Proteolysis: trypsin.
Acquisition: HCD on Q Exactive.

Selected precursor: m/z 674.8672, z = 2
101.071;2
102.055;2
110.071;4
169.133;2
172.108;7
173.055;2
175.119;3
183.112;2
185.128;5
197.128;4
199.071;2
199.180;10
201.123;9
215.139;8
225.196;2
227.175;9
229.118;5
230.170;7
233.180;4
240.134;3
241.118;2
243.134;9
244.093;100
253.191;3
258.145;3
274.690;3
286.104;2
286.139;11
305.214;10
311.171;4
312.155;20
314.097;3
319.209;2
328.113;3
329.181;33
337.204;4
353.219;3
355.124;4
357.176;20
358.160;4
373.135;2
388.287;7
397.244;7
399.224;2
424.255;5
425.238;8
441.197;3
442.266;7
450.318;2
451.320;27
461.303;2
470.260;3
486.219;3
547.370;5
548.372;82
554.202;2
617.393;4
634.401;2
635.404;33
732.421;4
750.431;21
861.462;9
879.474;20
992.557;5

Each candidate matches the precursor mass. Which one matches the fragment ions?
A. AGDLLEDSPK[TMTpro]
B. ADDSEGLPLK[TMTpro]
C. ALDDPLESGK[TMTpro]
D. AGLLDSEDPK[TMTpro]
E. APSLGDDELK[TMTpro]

Answer: A
Count of matched b and y ions: 9 for A, 1 for B, 2 for C, 4 for D and 1 for E.

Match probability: 0.99
Marked peaks: 101.071 -> a2 | 102.055 -> immonium E | 173.055 -> int. GD | 199.180 -> int. LL-CO | 201.123 -> int. DL-CO | 215.139 -> int. LE-CO | 227.175 -> int. LL | 229.118 -> int. DL | 243.134 -> int. LE | 244.093 -> b3 | 286.139 -> int. GDL | 305.214 -> whole tag | 329.181 -> a4 | 357.176 -> b4 | 358.160 -> int. LED | 399.224 -> int. GDLL | 442.266 -> a5 | 451.320 -> y1 | 470.260 -> b5 | 548.372 -> y2 | 617.393 -> y3-H2O | 635.404 -> y3 | 732.421 -> y4-H2O | 750.431 -> y4 | 861.462 -> y5-H2O | 879.474 -> y5 | 992.557 -> y6